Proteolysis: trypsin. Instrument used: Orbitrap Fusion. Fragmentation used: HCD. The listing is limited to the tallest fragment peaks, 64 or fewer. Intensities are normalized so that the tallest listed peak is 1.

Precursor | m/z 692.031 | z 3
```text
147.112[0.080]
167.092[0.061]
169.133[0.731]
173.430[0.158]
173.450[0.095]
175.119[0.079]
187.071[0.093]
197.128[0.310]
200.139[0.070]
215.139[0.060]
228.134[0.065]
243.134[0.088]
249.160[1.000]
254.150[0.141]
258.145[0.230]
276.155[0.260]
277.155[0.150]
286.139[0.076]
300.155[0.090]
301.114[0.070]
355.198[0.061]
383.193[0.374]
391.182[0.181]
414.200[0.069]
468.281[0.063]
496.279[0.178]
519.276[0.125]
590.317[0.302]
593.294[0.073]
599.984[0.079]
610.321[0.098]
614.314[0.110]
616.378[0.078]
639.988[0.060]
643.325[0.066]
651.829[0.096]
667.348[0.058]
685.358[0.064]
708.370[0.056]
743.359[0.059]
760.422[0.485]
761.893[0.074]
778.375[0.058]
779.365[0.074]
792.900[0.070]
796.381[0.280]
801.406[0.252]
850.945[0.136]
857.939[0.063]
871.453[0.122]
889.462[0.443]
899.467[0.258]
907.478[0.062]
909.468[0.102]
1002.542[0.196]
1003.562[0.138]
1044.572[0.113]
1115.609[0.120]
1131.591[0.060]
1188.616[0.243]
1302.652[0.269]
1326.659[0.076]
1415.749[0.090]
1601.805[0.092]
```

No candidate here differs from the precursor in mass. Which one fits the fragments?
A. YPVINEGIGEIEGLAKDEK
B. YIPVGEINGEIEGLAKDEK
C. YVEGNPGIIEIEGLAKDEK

Candidate B. A count of matched b and y ions gives 14 for A, 19 for B and 9 for C.

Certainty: near certain, 99%
Fragment matches: 249.160 = a_2, 169.133 = PV-CO internal, 760.422 = y_7, 889.462 = y_8, 383.193 = PVGE internal, 197.128 = PV internal, 590.317 = y_5, 1302.652 = y_12, 276.155 = y_2, 899.467 = y_17++, 801.406 = y_15++, 1188.616 = y_11, 258.145 = y_2-H2O, 1002.542 = y_9, 391.182 = y_3, 496.279 = PVGEI internal, 277.155 = b_2, 254.150 = PVG internal, 850.945 = y_16++, 519.276 = y_4, 871.453 = y_8-H2O, 610.321 = PVGEIN internal, 651.829 = y_12++, 187.071 = GE internal, 1601.805 = y_15, 300.155 = GEI internal, 1415.749 = y_13, 243.134 = EI internal, 147.112 = y_1, 286.139 = VGE internal, 301.114 = NGE internal, 200.139 = AK internal, 792.900 = y_15-NH3++, 414.200 = GEIN internal, 643.325 = y_12-NH3++, 228.134 = IN internal, 215.139 = EI-CO internal, 1131.591 = y_10, 708.370 = y_13++